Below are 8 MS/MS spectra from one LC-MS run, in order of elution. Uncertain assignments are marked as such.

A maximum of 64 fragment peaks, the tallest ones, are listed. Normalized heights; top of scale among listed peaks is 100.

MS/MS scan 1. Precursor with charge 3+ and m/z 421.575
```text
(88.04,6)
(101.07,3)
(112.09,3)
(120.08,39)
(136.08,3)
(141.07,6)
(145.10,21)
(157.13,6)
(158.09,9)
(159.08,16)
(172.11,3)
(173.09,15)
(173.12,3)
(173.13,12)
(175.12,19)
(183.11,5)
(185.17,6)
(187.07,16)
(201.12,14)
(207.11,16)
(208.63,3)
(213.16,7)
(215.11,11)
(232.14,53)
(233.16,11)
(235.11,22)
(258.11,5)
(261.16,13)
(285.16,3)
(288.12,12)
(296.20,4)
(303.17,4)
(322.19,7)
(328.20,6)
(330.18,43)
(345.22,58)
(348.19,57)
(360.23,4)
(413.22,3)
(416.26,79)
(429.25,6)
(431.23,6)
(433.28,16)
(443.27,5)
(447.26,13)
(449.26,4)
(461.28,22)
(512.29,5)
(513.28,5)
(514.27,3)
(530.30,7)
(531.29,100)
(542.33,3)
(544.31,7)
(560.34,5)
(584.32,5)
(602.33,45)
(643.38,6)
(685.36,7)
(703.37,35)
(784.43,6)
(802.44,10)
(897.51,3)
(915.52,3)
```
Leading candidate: ISFLVTADALGR
Conf.: 99%
Other possibilities: n/a
Precursor neutral mass: 1261.703 Da
Identified fragments:
```text
(88.04,6) (immonium D)
(101.07,3) (unassigned)
(112.09,3) (immonium R-NH3)
(120.08,39) (immonium F)
(136.08,3) (unassigned)
(141.07,6) (unassigned)
(145.10,21) (internal-TA-CO)
(157.13,6) (unassigned)
(158.09,9) (y1-NH3)
(159.08,16) (internal-AD-CO)
(172.11,3) (unassigned)
(173.09,15) (internal-TA)
(173.12,3) (y3++)
(173.13,12) (a2)
(175.12,19) (y1)
(183.11,5) (b2-H2O)
(185.17,6) (internal-LV-CO)
(187.07,16) (internal-AD)
(201.12,14) (b2)
(207.11,16) (internal-SF-CO)
(208.63,3) (y4++)
(213.16,7) (internal-LV)
(215.11,11) (y2-NH3)
(232.14,53) (y2)
(233.16,11) (internal-FL-CO)
(235.11,22) (internal-SF)
(258.11,5) (internal-ADA)
(261.16,13) (internal-FL)
(285.16,3) (unassigned)
(288.12,12) (internal-TAD)
(296.20,4) (unassigned)
(303.17,4) (unassigned)
(322.19,7) (unassigned)
(328.20,6) (y3-NH3)
(330.18,43) (b3-H2O)
(345.22,58) (y3)
(348.19,57) (b3)
(360.23,4) (internal-FLV)
(413.22,3) (unassigned)
(416.26,79) (y4)
(429.25,6) (unassigned)
(431.23,6) (unassigned)
(433.28,16) (a4)
(443.27,5) (b4-H2O)
(447.26,13) (internal-SFLV)
(449.26,4) (y9-H2O++)
(461.28,22) (b4)
(512.29,5) (unassigned)
(513.28,5) (y5-H2O)
(514.27,3) (y5-NH3)
(530.30,7) (unassigned)
(531.29,100) (y5)
(542.33,3) (b5-H2O)
(544.31,7) (unassigned)
(560.34,5) (b5)
(584.32,5) (y6-H2O)
(602.33,45) (y6)
(643.38,6) (b6-H2O)
(685.36,7) (y7-H2O)
(703.37,35) (y7)
(784.43,6) (y8-H2O)
(802.44,10) (y8)
(897.51,3) (y9-H2O)
(915.52,3) (y9)
```

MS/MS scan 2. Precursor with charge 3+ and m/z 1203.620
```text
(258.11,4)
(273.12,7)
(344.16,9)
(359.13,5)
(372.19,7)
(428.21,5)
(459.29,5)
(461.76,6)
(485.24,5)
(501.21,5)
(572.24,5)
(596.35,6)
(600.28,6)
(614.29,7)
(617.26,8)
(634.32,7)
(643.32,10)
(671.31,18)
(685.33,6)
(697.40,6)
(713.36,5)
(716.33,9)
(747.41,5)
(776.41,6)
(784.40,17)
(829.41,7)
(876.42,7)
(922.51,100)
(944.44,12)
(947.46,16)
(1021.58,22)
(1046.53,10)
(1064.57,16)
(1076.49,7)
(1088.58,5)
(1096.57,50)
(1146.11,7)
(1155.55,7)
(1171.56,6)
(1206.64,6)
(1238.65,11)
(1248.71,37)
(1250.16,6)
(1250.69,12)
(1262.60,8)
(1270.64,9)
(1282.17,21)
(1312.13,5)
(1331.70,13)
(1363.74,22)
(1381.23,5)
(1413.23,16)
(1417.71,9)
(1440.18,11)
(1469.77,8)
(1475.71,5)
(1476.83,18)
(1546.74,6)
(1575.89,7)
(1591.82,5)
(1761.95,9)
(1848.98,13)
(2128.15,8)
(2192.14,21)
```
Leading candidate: AVAADGWLYVSGQVPM(+15.99)VSGEVIDGGIVPQTHQAIK
Conf.: 99%
Other possibilities: n/a
Precursor neutral mass: 3607.838 Da
Identified fragments:
```text
(258.11,4) (internal-AAD)
(273.12,7) (internal-SGQ)
(344.16,9) (internal-VPM(+15.99))
(359.13,5) (internal-DGW)
(372.19,7) (internal-VSGQ)
(428.21,5) (b5)
(459.29,5) (y4)
(461.76,6) (y8++)
(485.24,5) (b6)
(501.21,5) (unassigned)
(572.24,5) (unassigned)
(596.35,6) (y5)
(600.28,6) (unassigned)
(614.29,7) (unassigned)
(617.26,8) (internal-PM(+15.99)VSGE)
(634.32,7) (unassigned)
(643.32,10) (a7)
(671.31,18) (b7)
(685.33,6) (unassigned)
(697.40,6) (y6)
(713.36,5) (unassigned)
(716.33,9) (unassigned)
(747.41,5) (unassigned)
(776.41,6) (unassigned)
(784.40,17) (b8)
(829.41,7) (unassigned)
(876.42,7) (unassigned)
(922.51,100) (y8)
(944.44,12) (unassigned)
(947.46,16) (b9)
(1021.58,22) (y9)
(1046.53,10) (b10)
(1064.57,16) (y21-CH4SO++)
(1076.49,7) (unassigned)
(1088.58,5) (unassigned)
(1096.57,50) (y21++)
(1146.11,7) (y22++)
(1155.55,7) (unassigned)
(1171.56,6) (unassigned)
(1206.64,6) (y24-CH4SO++)
(1238.65,11) (y24++)
(1248.71,37) (y12)
(1250.16,6) (y25-CH4SO++)
(1250.69,12) (unassigned)
(1262.60,8) (unassigned)
(1270.64,9) (unassigned)
(1282.17,21) (y25++)
(1312.13,5) (unassigned)
(1331.70,13) (y26++)
(1363.74,22) (y13)
(1381.23,5) (y27-CH4SO++)
(1413.23,16) (y27++)
(1417.71,9) (b14)
(1440.18,11) (unassigned)
(1469.77,8) (y28++)
(1475.71,5) (unassigned)
(1476.83,18) (y14)
(1546.74,6) (unassigned)
(1575.89,7) (y15)
(1591.82,5) (unassigned)
(1761.95,9) (y17)
(1848.98,13) (y18)
(2128.15,8) (y21-CH4SO)
(2192.14,21) (y21)
```

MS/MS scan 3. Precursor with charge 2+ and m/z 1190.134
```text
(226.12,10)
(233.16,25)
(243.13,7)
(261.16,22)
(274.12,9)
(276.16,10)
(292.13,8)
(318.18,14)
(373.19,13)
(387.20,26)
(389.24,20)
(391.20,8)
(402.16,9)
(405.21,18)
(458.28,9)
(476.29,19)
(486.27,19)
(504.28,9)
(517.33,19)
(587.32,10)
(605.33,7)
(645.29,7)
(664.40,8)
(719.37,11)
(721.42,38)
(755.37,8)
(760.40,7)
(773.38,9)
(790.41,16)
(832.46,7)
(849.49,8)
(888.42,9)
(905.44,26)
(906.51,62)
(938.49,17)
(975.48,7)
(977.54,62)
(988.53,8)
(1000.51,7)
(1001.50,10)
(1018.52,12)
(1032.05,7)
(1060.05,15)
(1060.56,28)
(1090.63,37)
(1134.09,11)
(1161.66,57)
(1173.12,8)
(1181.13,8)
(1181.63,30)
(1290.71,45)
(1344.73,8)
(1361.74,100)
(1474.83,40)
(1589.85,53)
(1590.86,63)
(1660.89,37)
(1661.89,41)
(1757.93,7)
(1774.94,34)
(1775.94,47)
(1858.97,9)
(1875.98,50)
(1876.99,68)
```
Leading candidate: LFGSVTNADIAEALAGQGFKLEK
Conf.: 99%
Other possibilities: n/a
Precursor neutral mass: 2378.253 Da
Identified fragments:
```text
(226.12,10) (unassigned)
(233.16,25) (a2)
(243.13,7) (internal-LE)
(261.16,22) (b2)
(274.12,9) (internal-FGS-H2O)
(276.16,10) (y2)
(292.13,8) (internal-FGS)
(318.18,14) (b3)
(373.19,13) (unassigned)
(387.20,26) (b4-H2O)
(389.24,20) (y3)
(391.20,8) (internal-FGSV)
(402.16,9) (internal-TNAD)
(405.21,18) (b4)
(458.28,9) (unassigned)
(476.29,19) (a5)
(486.27,19) (b5-H2O)
(504.28,9) (b5)
(517.33,19) (y4)
(587.32,10) (b6-H2O)
(605.33,7) (b6)
(645.29,7) (unassigned)
(664.40,8) (y5)
(719.37,11) (b7)
(721.42,38) (y6)
(755.37,8) (unassigned)
(760.40,7) (unassigned)
(773.38,9) (b8-NH3)
(790.41,16) (b8)
(832.46,7) (y7-NH3)
(849.49,8) (y7)
(888.42,9) (b9-NH3)
(905.44,26) (b9)
(906.51,62) (y8)
(938.49,17) (y18++)
(975.48,7) (unassigned)
(977.54,62) (y9)
(988.53,8) (unassigned)
(1000.51,7) (b10-H2O)
(1001.50,10) (b10-NH3)
(1018.52,12) (b10)
(1032.05,7) (unassigned)
(1060.05,15) (y21++)
(1060.56,28) (y21++ isotope)
(1090.63,37) (y10)
(1134.09,11) (unassigned)
(1161.66,57) (y11)
(1173.12,8) (unassigned)
(1181.13,8) (p-H2O++)
(1181.63,30) (p-NH3++)
(1290.71,45) (y12)
(1344.73,8) (y13-NH3)
(1361.74,100) (y13)
(1474.83,40) (y14)
(1589.85,53) (y15)
(1590.86,63) (y15 isotope)
(1660.89,37) (y16)
(1661.89,41) (y16 isotope)
(1757.93,7) (unassigned)
(1774.94,34) (y17)
(1775.94,47) (y17 isotope)
(1858.97,9) (y18-NH3)
(1875.98,50) (y18)
(1876.99,68) (y18 isotope)
```

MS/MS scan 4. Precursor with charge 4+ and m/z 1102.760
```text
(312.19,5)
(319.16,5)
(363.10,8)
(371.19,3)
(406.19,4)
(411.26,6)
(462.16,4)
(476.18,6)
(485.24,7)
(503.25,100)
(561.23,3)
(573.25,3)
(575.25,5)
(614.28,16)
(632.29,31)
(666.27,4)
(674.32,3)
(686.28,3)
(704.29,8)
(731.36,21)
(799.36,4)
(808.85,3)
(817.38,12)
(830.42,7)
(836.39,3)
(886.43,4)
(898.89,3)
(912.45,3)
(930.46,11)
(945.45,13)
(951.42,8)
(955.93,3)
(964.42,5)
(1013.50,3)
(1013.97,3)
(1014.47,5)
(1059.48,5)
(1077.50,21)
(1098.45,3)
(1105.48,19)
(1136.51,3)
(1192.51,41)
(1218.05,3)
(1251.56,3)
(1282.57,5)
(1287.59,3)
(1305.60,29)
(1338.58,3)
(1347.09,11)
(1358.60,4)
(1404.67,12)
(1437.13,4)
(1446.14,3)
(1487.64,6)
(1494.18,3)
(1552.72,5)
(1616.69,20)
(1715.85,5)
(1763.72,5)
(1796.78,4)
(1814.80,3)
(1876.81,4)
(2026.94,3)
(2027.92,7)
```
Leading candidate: GIEASDMLLM(+15.99)PDSNTAHIDPFYEEPTLVLSC(+57.02)DVVEPSDGK
Conf.: 99%
Other possibilities: n/a
Precursor neutral mass: 4407.011 Da
Identified fragments:
```text
(312.19,5) (internal-PTL)
(319.16,5) (y3)
(363.10,8) (internal-SC(+57.02)D)
(371.19,3) (b4)
(406.19,4) (y4)
(411.26,6) (internal-PTLV)
(462.16,4) (internal-SC(+57.02)DV)
(476.18,6) (internal-LSC(+57.02)D)
(485.24,7) (y5-H2O)
(503.25,100) (y5)
(561.23,3) (unassigned)
(573.25,3) (b6)
(575.25,5) (unassigned)
(614.28,16) (y6-H2O)
(632.29,31) (y6)
(666.27,4) (internal-PFYEE)
(674.32,3) (unassigned)
(686.28,3) (b7-H2O)
(704.29,8) (b7)
(731.36,21) (y7)
(799.36,4) (b8-H2O)
(808.85,3) (unassigned)
(817.38,12) (b8)
(830.42,7) (y8)
(836.39,3) (unassigned)
(886.43,4) (unassigned)
(898.89,3) (unassigned)
(912.45,3) (b9-H2O)
(930.46,11) (b9)
(945.45,13) (y9)
(951.42,8) (unassigned)
(955.93,3) (unassigned)
(964.42,5) (unassigned)
(1013.50,3) (b10-CH4SO)
(1013.97,3) (unassigned)
(1014.47,5) (unassigned)
(1059.48,5) (b10-H2O)
(1077.50,21) (b10)
(1098.45,3) (unassigned)
(1105.48,19) (y10)
(1136.51,3) (b21++)
(1192.51,41) (y11)
(1218.05,3) (b22++)
(1251.56,3) (unassigned)
(1282.57,5) (b23++)
(1287.59,3) (y12-H2O)
(1305.60,29) (y12)
(1338.58,3) (b24-NH3++)
(1347.09,11) (b24++)
(1358.60,4) (b13-H2O)
(1404.67,12) (y13)
(1437.13,4) (b26-H2O++)
(1446.14,3) (b26++)
(1487.64,6) (unassigned)
(1494.18,3) (b27-NH3++)
(1552.72,5) (unassigned)
(1616.69,20) (unassigned)
(1715.85,5) (y16)
(1763.72,5) (unassigned)
(1796.78,4) (unassigned)
(1814.80,3) (unassigned)
(1876.81,4) (unassigned)
(2026.94,3) (unassigned)
(2027.92,7) (unassigned)
```

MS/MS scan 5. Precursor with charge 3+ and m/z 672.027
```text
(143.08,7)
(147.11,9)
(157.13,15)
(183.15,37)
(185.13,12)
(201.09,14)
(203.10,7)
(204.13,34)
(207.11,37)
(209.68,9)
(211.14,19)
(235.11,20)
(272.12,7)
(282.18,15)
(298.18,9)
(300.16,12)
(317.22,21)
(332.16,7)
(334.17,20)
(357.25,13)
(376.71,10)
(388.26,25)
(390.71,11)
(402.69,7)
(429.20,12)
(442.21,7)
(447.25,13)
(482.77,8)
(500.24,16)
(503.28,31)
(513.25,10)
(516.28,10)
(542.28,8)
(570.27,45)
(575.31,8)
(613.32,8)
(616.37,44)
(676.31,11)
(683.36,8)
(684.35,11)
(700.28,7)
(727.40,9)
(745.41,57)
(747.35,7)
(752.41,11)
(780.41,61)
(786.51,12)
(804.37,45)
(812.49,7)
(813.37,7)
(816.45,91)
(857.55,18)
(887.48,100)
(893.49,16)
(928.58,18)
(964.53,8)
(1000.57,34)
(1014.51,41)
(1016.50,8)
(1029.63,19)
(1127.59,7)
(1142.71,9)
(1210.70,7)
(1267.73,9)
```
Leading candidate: YAPIAC(+57.02)AGPLLAAEIDALGK
Conf.: 99%
Other possibilities: n/a
Precursor neutral mass: 2013.059 Da
Identified fragments:
```text
(143.08,7) (internal-AA)
(147.11,9) (y1)
(157.13,15) (internal-IA-CO)
(183.15,37) (internal-PI-CO)
(185.13,12) (internal-IA)
(201.09,14) (internal-AE)
(203.10,7) (unassigned)
(204.13,34) (y2)
(207.11,37) (a2)
(209.68,9) (unassigned)
(211.14,19) (internal-PI)
(235.11,20) (b2)
(272.12,7) (internal-AAE)
(282.18,15) (internal-API)
(298.18,9) (unassigned)
(300.16,12) (internal-IDA)
(317.22,21) (y3)
(332.16,7) (b3)
(334.17,20) (unassigned)
(357.25,13) (unassigned)
(376.71,10) (unassigned)
(388.26,25) (y4)
(390.71,11) (unassigned)
(402.69,7) (unassigned)
(429.20,12) (internal-AEID)
(442.21,7) (internal-PIAC(+57.02))
(447.25,13) (unassigned)
(482.77,8) (unassigned)
(500.24,16) (unassigned)
(503.28,31) (y5)
(513.25,10) (internal-PIAC(+57.02)A)
(516.28,10) (b5)
(542.28,8) (unassigned)
(570.27,45) (internal-PIAC(+57.02)AG)
(575.31,8) (unassigned)
(613.32,8) (unassigned)
(616.37,44) (y6)
(676.31,11) (b6)
(683.36,8) (unassigned)
(684.35,11) (unassigned)
(700.28,7) (unassigned)
(727.40,9) (y7-H2O)
(745.41,57) (y7)
(747.35,7) (b7)
(752.41,11) (unassigned)
(780.41,61) (unassigned)
(786.51,12) (unassigned)
(804.37,45) (b8)
(812.49,7) (unassigned)
(813.37,7) (unassigned)
(816.45,91) (y8)
(857.55,18) (unassigned)
(887.48,100) (y9)
(893.49,16) (unassigned)
(928.58,18) (unassigned)
(964.53,8) (unassigned)
(1000.57,34) (y10)
(1014.51,41) (b10)
(1016.50,8) (unassigned)
(1029.63,19) (unassigned)
(1127.59,7) (b11)
(1142.71,9) (unassigned)
(1210.70,7) (y12)
(1267.73,9) (y13)
```

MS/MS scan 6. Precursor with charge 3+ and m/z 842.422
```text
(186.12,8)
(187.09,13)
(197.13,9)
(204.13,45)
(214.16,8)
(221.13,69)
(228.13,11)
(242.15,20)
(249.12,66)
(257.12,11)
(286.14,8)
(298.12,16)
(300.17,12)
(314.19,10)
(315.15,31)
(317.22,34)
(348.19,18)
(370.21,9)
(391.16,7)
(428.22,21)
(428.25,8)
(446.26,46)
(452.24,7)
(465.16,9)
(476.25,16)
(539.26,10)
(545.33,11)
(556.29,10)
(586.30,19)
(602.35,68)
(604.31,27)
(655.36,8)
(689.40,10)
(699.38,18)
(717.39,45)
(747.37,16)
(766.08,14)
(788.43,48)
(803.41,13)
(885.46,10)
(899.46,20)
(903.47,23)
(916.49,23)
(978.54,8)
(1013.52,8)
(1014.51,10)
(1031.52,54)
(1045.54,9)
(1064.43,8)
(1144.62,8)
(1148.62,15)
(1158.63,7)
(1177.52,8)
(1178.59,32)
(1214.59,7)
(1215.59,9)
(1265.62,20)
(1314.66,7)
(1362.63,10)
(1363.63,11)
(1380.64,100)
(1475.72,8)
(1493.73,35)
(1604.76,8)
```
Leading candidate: no peptide assigned
Precursor neutral mass: 2524.244 Da

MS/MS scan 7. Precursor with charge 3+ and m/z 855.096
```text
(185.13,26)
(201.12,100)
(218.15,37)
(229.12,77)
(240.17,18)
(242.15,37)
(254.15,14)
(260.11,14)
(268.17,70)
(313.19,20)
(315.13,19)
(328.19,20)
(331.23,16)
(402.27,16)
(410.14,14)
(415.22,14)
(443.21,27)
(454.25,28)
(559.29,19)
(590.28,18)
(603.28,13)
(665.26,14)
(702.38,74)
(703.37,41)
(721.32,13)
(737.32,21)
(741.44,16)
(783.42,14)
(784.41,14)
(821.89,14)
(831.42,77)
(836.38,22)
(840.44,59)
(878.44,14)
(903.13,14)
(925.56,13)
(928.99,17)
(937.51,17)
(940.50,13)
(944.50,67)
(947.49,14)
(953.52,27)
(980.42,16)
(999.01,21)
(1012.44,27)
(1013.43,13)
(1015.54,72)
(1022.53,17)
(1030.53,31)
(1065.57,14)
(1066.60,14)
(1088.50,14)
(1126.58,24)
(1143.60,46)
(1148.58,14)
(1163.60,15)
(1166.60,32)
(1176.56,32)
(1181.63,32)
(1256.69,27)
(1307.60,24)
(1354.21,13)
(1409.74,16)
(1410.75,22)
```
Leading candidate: DLVDFM(+15.99)VSGPVMIQALEGENAIAK
Conf.: 99%
Other possibilities: n/a
Precursor neutral mass: 2562.266 Da
Identified fragments:
```text
(185.13,26) (internal-AL)
(201.12,100) (a2)
(218.15,37) (y2)
(229.12,77) (b2)
(240.17,18) (unassigned)
(242.15,37) (internal-IQ)
(254.15,14) (internal-GPV)
(260.11,14) (unassigned)
(268.17,70) (unassigned)
(313.19,20) (internal-IQA)
(315.13,19) (internal-ENA)
(328.19,20) (b3)
(331.23,16) (y3)
(402.27,16) (y4)
(410.14,14) (internal-DFM(+15.99))
(415.22,14) (a4)
(443.21,27) (b4)
(454.25,28) (unassigned)
(559.29,19) (unassigned)
(590.28,18) (b5)
(603.28,13) (unassigned)
(665.26,14) (unassigned)
(702.38,74) (y7)
(703.37,41) (unassigned)
(721.32,13) (unassigned)
(737.32,21) (b6)
(741.44,16) (unassigned)
(783.42,14) (y15-H2O++)
(784.41,14) (unassigned)
(821.89,14) (unassigned)
(831.42,77) (y8)
(836.38,22) (b7)
(840.44,59) (unassigned)
(878.44,14) (unassigned)
(903.13,14) (unassigned)
(925.56,13) (unassigned)
(928.99,17) (unassigned)
(937.51,17) (unassigned)
(940.50,13) (unassigned)
(944.50,67) (y9)
(947.49,14) (unassigned)
(953.52,27) (unassigned)
(980.42,16) (unassigned)
(999.01,21) (unassigned)
(1012.44,27) (unassigned)
(1013.43,13) (unassigned)
(1015.54,72) (y10)
(1022.53,17) (unassigned)
(1030.53,31) (unassigned)
(1065.57,14) (unassigned)
(1066.60,14) (unassigned)
(1088.50,14) (unassigned)
(1126.58,24) (y11-NH3)
(1143.60,46) (y11)
(1148.58,14) (unassigned)
(1163.60,15) (unassigned)
(1166.60,32) (unassigned)
(1176.56,32) (b11)
(1181.63,32) (unassigned)
(1256.69,27) (y12)
(1307.60,24) (b12)
(1354.21,13) (unassigned)
(1409.74,16) (unassigned)
(1410.75,22) (unassigned)
```

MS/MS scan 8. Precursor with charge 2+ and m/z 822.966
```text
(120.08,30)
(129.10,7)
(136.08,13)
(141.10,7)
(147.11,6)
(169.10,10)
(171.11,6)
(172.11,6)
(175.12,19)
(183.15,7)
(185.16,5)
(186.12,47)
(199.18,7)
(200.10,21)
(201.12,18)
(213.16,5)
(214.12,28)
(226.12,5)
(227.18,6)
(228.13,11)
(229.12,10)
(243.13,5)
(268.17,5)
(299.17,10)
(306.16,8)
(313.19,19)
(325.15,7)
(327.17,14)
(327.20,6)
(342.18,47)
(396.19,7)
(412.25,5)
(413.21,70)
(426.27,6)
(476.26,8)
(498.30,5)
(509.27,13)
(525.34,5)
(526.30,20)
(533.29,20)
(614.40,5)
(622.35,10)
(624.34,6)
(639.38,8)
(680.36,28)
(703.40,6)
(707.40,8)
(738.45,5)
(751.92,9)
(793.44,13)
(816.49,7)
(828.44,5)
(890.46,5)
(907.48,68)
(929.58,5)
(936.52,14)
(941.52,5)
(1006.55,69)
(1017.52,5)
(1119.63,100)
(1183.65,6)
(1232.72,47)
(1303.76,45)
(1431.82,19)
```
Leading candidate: NVQAILVNIFGGIMR
Conf.: 99%
Other possibilities: n/a
Precursor neutral mass: 1643.917 Da
Identified fragments:
```text
(120.08,30) (immonium F)
(129.10,7) (unassigned)
(136.08,13) (unassigned)
(141.10,7) (unassigned)
(147.11,6) (unassigned)
(169.10,10) (unassigned)
(171.11,6) (internal-GI)
(172.11,6) (internal-QA-CO)
(175.12,19) (y1)
(183.15,7) (unassigned)
(185.16,5) (internal-LV-CO)
(186.12,47) (a2)
(199.18,7) (internal-IL-CO)
(200.10,21) (internal-QA)
(201.12,18) (unassigned)
(213.16,5) (internal-LV)
(214.12,28) (b2)
(226.12,5) (unassigned)
(227.18,6) (internal-IL)
(228.13,11) (internal-VQ)
(229.12,10) (unassigned)
(243.13,5) (unassigned)
(268.17,5) (unassigned)
(299.17,10) (internal-VQA)
(306.16,8) (y2)
(313.19,19) (internal-QAI)
(325.15,7) (b3-NH3)
(327.17,14) (unassigned)
(327.20,6) (internal-LVN)
(342.18,47) (b3)
(396.19,7) (b4-NH3)
(412.25,5) (internal-VQAI)
(413.21,70) (b4)
(426.27,6) (internal-QAIL)
(476.26,8) (y4)
(498.30,5) (a5)
(509.27,13) (b5-NH3)
(525.34,5) (unassigned)
(526.30,20) (b5)
(533.29,20) (y5)
(614.40,5) (unassigned)
(622.35,10) (b6-NH3)
(624.34,6) (unassigned)
(639.38,8) (b6)
(680.36,28) (y6)
(703.40,6) (unassigned)
(707.40,8) (unassigned)
(738.45,5) (b7)
(751.92,9) (unassigned)
(793.44,13) (y7)
(816.49,7) (unassigned)
(828.44,5) (unassigned)
(890.46,5) (y8-NH3)
(907.48,68) (y8)
(929.58,5) (unassigned)
(936.52,14) (unassigned)
(941.52,5) (unassigned)
(1006.55,69) (y9)
(1017.52,5) (unassigned)
(1119.63,100) (y10)
(1183.65,6) (unassigned)
(1232.72,47) (y11)
(1303.76,45) (y12)
(1431.82,19) (y13)
```

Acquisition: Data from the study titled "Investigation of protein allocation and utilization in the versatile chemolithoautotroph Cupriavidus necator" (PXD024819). The sample was prepared from Cupriavidus necator H16. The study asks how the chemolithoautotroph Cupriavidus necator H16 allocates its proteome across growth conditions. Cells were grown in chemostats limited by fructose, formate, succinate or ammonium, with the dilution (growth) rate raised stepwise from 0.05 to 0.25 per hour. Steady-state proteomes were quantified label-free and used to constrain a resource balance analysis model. Sample conditions: strain: H16 (DSM 428); genome: GCA_000009285.2; material: whole cells; setting: chemostat steady state; medium: minimal medium, ammonium limitation (fructose carbon source); dilution rate: 0.20 per hour. Cleaved with trypsin. Tandem mass spectra were obtained on Q Exactive HF by means of HCD fragmentation.